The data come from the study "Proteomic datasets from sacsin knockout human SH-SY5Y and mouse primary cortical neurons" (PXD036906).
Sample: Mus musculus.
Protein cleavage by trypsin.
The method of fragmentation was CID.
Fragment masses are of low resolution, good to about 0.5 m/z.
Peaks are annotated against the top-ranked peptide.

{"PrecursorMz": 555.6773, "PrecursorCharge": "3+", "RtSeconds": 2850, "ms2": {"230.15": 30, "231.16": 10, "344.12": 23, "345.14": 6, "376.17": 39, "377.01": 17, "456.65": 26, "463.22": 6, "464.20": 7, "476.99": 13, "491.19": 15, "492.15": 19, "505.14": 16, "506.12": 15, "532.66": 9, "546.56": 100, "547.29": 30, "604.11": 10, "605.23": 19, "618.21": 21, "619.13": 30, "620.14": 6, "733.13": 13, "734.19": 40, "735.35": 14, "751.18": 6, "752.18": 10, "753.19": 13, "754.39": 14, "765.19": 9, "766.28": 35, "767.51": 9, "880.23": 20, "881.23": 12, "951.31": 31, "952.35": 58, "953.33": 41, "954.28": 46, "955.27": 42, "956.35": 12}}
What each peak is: 376.17: y_1, 491.19: y_6 2+, 456.65: b_4 2+
Possible sequences:
- [+229.1629]-K[+229.1629]PLDFETK[+229.1629], 0.90
PTMs: a TMT 6/10/11-plex tag on the N-terminus, a TMT 6/10/11-plex tag on K1 and a TMT 6/10/11-plex tag on K8
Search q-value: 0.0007
Observed mass: 1664.010 Da
Order taken from the database: K1-P2, L3-D4, F5-T7